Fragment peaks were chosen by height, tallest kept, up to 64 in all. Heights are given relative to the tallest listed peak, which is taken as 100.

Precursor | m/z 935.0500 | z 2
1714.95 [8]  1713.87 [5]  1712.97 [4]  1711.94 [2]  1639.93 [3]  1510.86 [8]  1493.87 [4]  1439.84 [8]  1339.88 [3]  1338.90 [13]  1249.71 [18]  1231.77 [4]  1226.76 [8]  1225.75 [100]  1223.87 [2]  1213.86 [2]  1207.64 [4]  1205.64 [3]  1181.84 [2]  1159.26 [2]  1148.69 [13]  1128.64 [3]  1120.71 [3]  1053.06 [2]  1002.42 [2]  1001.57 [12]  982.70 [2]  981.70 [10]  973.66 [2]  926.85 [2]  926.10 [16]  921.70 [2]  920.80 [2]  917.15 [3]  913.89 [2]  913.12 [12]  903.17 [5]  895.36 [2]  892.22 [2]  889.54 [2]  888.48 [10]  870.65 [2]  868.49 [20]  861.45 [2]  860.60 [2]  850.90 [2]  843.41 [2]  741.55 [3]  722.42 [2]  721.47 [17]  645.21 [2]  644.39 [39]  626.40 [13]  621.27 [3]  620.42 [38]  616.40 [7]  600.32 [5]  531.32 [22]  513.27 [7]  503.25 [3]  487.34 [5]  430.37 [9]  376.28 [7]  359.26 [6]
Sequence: (+229.16)-EATLPFLFTPFK(+229.16), probability 99%
PTMs: a TMT 6/10/11-plex tag on the N-terminus and a TMT 6/10/11-plex tag on K12
Molecular formula: C87[13C]8H143N15[15N]2O21
Share of listed intensity explained: 82%
Backbone bonds with an ion: 10 of 11
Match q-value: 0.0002
Organism: Mus musculus
Neutral mass: 1868.085 Da
Assignments: 376.28 y1 | 430.37 b2 | 503.25 a3 | 513.27 b3-H2O | 531.32 b3 | 616.40 a4 | 620.42 y3 | 621.27 y3 iso1 | 626.40 b4-H2O | 644.39 b4 | 645.21 b4 iso1 | 721.47 y4 | 722.42 y4 iso1 | 741.55 b5 | 868.49 y5 | 888.48 b6 | 889.54 b6 iso1 | 926.10 p-H2O^2+ | 981.70 y6 | 982.70 y6 iso1 | 1001.57 b7 | 1002.42 b7 iso1 | 1120.71 a8 | 1128.64 y7 | 1148.69 b8 | 1207.64 y8-H2O | 1225.75 y8 | 1226.76 y8 iso1 | 1231.77 b9-H2O | 1249.71 b9 | 1338.90 y9 | 1339.88 y9 iso1 | 1439.84 y10 | 1510.86 y11

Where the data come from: Sample organism: Mus musculus. Biotinylated probe pulldowns from NIH3T3 cell lysates; on-bead reduction, alkylation and trypsin digestion; C18 stage-tip desalting; TMT6/TMT10 labelling or label-free; Orbitrap Eclipse with real-time search and Q Exactive HF. Sample conditions: strain: NIH3T3; material: cell lysate; extract: biotinylated 20(S)-hydroxycholesterol probe pulldown; method: TMT6plex labelling, real-time search. Peptides were generated by digestion with trypsin. Fragmentation mode: CID. Fragments were measured at unit resolution, so match them within 0.5 m/z.